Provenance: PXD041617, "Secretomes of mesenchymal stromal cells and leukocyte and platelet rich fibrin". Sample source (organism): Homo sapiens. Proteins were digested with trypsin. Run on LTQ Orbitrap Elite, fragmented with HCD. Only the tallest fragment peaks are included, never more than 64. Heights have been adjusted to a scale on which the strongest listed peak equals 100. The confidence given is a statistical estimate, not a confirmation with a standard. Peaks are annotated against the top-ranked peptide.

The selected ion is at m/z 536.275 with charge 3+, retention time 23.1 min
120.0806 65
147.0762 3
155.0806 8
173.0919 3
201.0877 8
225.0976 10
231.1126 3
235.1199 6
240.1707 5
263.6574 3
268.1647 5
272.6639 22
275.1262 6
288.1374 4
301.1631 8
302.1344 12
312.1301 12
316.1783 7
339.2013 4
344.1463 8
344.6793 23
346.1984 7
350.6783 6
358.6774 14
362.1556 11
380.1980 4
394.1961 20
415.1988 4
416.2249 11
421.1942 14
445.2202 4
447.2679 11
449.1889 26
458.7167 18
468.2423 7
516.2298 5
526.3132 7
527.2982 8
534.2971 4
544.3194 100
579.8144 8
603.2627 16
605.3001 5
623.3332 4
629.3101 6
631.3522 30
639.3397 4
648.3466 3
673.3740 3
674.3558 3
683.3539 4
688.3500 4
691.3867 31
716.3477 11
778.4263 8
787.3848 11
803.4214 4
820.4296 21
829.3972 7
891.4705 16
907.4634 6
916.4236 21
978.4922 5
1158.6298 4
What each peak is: 447.2679 y4 | 544.3194 y5 +P | 272.6639 y5²⁺ | 691.3867 y6 +F | 346.1984 y6²⁺ | 820.4296 y7 +E | 891.4705 y8 +A | 1158.6298 y11 +PGI | 579.8144 y11²⁺ | 648.3466 y12²⁺ +H | 312.1301 b3 +SSH | 449.1889 b4 +H | 225.0976 b4²⁺ | 603.2627 b6 +PG | 302.1344 b6²⁺ | 716.3477 b7 +I | 358.6774 b7²⁺ | 787.3848 b8 +A | 394.1961 b8²⁺ | 916.4236 b9 +E | 458.7167 b9²⁺ | 526.3132 y5-H2O | 527.2982 y5-NH3 | 263.6574 y5-H2O²⁺ | 673.3740 y6-H2O | 674.3558 y6-NH3 | 639.3397 y12-H2O²⁺ | 147.0762 a2 | 421.1942 a4 | 688.3500 a7 | 155.0806 int(PG) | 173.0919 int(AE-CO) | 201.0877 int(AE) | 235.1199 int(HP) | 268.1647 int(PGI) | 275.1262 int(HH) | 301.1631 int(SRG) | 339.2013 int(PGIA) | 344.1463 int(SHH-H2O) | 362.1556 int(SHH) | 468.2423 int(PGIAE) | 120.0806 imm F
Candidates, best first:
1. SSHHPGIAEFPSRGK	0.99
Mods: none
Molecular formula: C70H107N23O21
Theoretical neutral mass: 1605.8012 Da
Intensity explained: 79%
Backbone bonds with an ion: 8 of 14
Protein match: Fibrinogen alpha chain (FGA, P02671)
Residues: 561-575
Taxon: Homo sapiens
Neutral mass: 1605.803 Da
Residues whose order the peaks leave open: S1-H3, P5-G6, S12-K15